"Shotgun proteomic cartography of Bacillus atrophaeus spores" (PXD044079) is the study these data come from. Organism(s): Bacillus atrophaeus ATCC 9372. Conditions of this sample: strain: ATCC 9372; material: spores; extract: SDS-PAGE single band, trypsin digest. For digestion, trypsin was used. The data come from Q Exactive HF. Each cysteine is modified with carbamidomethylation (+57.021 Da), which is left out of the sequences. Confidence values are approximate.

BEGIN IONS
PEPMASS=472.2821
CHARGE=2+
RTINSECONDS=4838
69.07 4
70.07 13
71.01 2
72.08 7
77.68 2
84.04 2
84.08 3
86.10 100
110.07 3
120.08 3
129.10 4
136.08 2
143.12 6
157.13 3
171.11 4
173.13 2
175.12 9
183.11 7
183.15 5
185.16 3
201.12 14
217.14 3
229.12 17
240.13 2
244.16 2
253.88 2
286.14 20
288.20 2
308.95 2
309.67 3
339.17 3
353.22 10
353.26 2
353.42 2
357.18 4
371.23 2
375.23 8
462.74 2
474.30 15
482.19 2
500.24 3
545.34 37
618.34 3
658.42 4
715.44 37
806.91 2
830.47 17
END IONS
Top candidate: IDGLAVSLR - 0.99
Elemental formula: C41H74N12O13
Precursor mass error: -0.2 ppm
Bonds covered: 8 of 8
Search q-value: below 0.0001
Protein: DNA ligase (ligA, A0ABN3Z7M8)
Location: 116-124
Organism: Bacillus atrophaeus
Annotation: 72.08 = imm. V | 86.10 = imm. L/I | 143.12 = int. GL-CO | 171.11 = int. GL | 175.12 = y1 | 201.12 = a2 | 229.12 = b2 | 286.14 = b3 | 288.20 = y2 | 357.18 = int. DGLA | 371.23 = int. LAVS | 375.23 = y3 | 474.30 = y4 | 545.34 = y5 | 658.42 = y6 | 715.44 = y7 | 830.47 = y8